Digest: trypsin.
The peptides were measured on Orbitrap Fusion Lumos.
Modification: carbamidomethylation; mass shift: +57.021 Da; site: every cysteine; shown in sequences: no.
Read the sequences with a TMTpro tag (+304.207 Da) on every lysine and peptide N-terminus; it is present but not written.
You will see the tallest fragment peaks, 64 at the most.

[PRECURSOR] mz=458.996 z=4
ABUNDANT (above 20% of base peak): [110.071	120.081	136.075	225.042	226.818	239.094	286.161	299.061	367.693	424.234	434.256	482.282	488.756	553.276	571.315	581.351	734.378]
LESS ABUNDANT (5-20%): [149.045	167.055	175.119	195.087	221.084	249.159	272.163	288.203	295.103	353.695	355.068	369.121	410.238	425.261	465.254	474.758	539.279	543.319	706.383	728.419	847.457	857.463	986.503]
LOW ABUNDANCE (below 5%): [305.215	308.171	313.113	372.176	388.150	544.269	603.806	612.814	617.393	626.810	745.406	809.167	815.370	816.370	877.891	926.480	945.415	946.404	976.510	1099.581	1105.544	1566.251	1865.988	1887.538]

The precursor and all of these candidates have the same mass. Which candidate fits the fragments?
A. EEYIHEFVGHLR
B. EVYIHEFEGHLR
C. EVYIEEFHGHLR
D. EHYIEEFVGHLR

D

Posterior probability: 0.99
Assigned peaks: Imm-H 110.071, Imm-F 120.081, Imm-Y 136.075, y1 175.119, internal GH 195.087, b2^2 286.161, y2 288.203, cleaved tag 305.215, internal GHL 308.171, b3^2 367.693, internal IEE 372.176, b4^2 424.234, y3 425.261, b1 434.256, y4-NH3 465.254, y4 482.282, b5^2 488.756, a2 543.319, b6-H2O^2 544.269, b6^2 553.276, b2 571.315, y5 581.351, b7^2 626.810, a3 706.383, y6 728.419, b3 734.378, b4 847.457, y7 857.463, b5 976.510, y8 986.503, y9 1099.581, b6 1105.544